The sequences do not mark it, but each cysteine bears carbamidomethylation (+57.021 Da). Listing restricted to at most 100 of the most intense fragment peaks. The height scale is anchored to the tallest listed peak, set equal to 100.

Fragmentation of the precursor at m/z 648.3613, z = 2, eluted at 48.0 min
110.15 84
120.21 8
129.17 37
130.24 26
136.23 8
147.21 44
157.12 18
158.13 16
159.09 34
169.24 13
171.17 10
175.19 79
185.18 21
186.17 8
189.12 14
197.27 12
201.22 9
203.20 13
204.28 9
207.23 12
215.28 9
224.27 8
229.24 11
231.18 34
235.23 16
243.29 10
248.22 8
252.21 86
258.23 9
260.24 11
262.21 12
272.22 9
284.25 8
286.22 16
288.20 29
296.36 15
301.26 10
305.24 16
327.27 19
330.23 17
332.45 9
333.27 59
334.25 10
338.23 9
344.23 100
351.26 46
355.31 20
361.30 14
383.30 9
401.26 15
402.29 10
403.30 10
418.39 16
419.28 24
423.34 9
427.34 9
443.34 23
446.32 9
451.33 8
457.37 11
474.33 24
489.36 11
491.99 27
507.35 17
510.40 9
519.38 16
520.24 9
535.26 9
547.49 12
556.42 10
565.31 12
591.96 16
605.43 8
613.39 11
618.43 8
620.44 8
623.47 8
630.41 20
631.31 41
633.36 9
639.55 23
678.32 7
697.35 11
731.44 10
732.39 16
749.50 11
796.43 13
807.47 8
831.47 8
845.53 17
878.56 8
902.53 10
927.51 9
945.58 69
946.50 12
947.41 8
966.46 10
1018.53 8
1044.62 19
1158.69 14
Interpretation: HNVPVVMTLGTK (0.98)
PTMs: none
Molecular formula: C57H98N16O16S
Calculated monoisotopic mass: 1294.7067 Da
Error: +1.0 ppm
Bonds covered: 9 of 11
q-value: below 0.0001
Neutral mass: 1294.708 Da
Stretches of unproven order: P4-V5, V6-M7
Ion assignments: 252.21 b2; 945.58 y9; 333.27 b3-H2O; 351.26 b3; 147.21 y1; 129.17 y1-H2O; 231.18 y2-NH3; 288.20 y3-NH3; 639.55 precursor-H2O^2+; 1044.62 y10; 418.39 y4; 305.24 y3; 235.23 b2-NH3; 519.38 y5; 401.26 y4-NH3; 1158.69 y11; 547.49 b5; 946.50 y9 isotope; 749.50 y7; 731.44 y7-H2O; 633.36 y6-NH3; 878.56 b8; 224.27 a2; 248.22 y2

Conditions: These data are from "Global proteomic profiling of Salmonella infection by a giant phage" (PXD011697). The sample is from Salmonella phage SPN3US. Recorded for this sample: material: cells; medium: M9CA medium with glucose. The proteins underwent trypsin digestion. The mass spectrometer was Orbitrap Fusion Lumos. Fragment masses are of low resolution, good to about 0.5 m/z.